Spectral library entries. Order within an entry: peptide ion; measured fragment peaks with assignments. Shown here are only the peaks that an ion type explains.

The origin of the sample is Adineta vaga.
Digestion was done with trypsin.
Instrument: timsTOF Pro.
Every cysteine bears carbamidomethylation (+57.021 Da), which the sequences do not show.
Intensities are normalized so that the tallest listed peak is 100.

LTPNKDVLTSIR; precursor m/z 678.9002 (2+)
	288.200 1.1 y2
	340.199 6.7 PNK internal
	476.285 5.0 y4
	523.303 2.1 y9 2+
	537.298 1.2 b5-NH3
	554.294 3.4 PNKDV internal
	562.827 6.4 y10-H2O 2+
	589.368 9.8 y5
	667.377 1.0 PNKDVL internal
	669.889 13.3 prec-H2O 2+
	688.437 13.2 y6
	803.462 22.4 y7
	914.528 1.1 y8-NH3
	931.554 16.9 y8
	1028.576 3.0 y9-NH3
	1045.601 8.0 y9
	1124.639 15.7 y10-H2O
	1142.655 100.0 y10
	1225.697 2.5 y11-H2O
	1243.701 18.3 y11
	1356.787 34.7 prec
Match confidence: very strong, 99%

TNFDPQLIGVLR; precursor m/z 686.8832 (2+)
	216.101 1.6 b2
	288.204 1.2 y2
	345.160 1.1 b3-H2O
	346.143 1.6 b3-NH3
	363.166 3.2 b3
	377.148 3.1 NFD internal
	387.273 1.6 y3
	444.295 13.9 y4
	452.289 2.2 PQLI internal
	460.182 1.2 b4-H2O
	461.169 6.0 b4-NH3
	478.195 8.9 b4
	505.801 1.0 y9 2+
	557.378 13.0 y5
	670.462 13.3 y6
	703.311 1.6 b6
	781.494 2.5 y7-NH3
	798.522 6.1 y7
	816.392 3.2 b7
	895.573 100.0 y8
	929.476 2.3 b8
	986.496 1.0 b9
	1010.603 21.3 y9
	1157.672 12.0 y10
	1372.763 3.7 prec
Match confidence: very strong, 99%

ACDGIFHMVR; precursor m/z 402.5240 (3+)
	231.116 3.3 MV internal
	276.064 3.5 CD internal
	285.137 4.7 FH internal
	333.090 4.7 CDG internal
	388.201 2.9 y3-NH3
	405.229 23.2 y3
	525.263 5.1 y4-NH3
	542.288 70.1 y4
	559.254 3.4 y9-NH3 2+
	672.329 5.8 y5-NH3
	689.354 100.0 y5
	802.442 6.8 y6
	859.464 8.8 y7
	974.495 14.2 y8
Match confidence: very strong, 99%

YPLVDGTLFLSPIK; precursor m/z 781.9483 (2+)
	211.146 1.3 PL internal
	233.129 2.4 a2
	261.125 3.0 b2
	357.251 7.0 y3
	374.210 7.7 b3
	444.289 5.5 y4
	473.273 7.2 b4
	557.364 3.9 y5
	588.299 7.9 b5
	704.436 7.3 y6
	728.361 2.6 b7-H2O
	772.938 4.7 prec-H2O 2+
	817.520 4.0 y7
	859.452 3.1 b8
	918.564 1.6 y8
	975.592 11.8 y9
	1090.618 23.4 y10
	1189.682 18.1 y11
	1206.634 2.3 b11
	1302.772 7.8 y12
	1381.814 5.3 y13-H2O
	1399.826 46.3 y13
	1562.888 100.0 prec
Match confidence: very strong, 99%